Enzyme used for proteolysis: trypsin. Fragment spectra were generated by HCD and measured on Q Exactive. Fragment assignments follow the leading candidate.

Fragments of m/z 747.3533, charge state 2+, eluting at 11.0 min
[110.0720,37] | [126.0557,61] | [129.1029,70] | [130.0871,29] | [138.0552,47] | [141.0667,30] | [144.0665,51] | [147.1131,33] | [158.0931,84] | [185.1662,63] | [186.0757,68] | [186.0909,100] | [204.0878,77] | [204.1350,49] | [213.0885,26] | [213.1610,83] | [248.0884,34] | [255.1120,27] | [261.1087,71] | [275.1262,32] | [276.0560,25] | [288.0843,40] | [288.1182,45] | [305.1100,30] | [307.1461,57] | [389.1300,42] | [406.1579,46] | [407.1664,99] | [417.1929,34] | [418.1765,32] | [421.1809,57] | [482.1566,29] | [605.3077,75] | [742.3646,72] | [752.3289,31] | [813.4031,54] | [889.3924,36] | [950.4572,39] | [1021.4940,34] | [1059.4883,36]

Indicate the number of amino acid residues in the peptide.
15 residues.

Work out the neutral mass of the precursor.
1492.692 Da [(m/z − 1.00728) × 2].

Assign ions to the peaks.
{"186.0909": "b2", "158.0931": "a2", "605.3077": "y6", "742.3646": "y7", "129.1029": "y1-H2O", "307.1461": "y3", "813.4031": "y8", "204.1350": "y2", "288.1182": "ASE internal", "950.4572": "y9", "110.0720": "imm H", "1059.4883": "b11", "889.3924": "b9", "1021.4940": "y10", "417.1929": "y4-H2O", "147.1131": "y1", "418.1765": "y4-NH3", "752.3289": "b8", "130.0871": "y1-NH3", "255.1120": "b3-H2O"}

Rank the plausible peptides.
NASEAAHAHGIQCGK, high

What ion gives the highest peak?
The signal at m/z 186.0909 is annotated b2: the first 2 residues (NA), charge 1+.

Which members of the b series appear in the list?
b2, b8, b9 and b11.

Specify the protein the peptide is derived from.
L-2-amino-thiazoline-4-carboxylic acid hydrolase (kuste2771, Q1Q0K5, Kuenenia stuttgartiensis), residues 107 to 121 (shared; other genes: 1).

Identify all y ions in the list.
y1, y2, y3, y6, y7, y8, y9 and y10.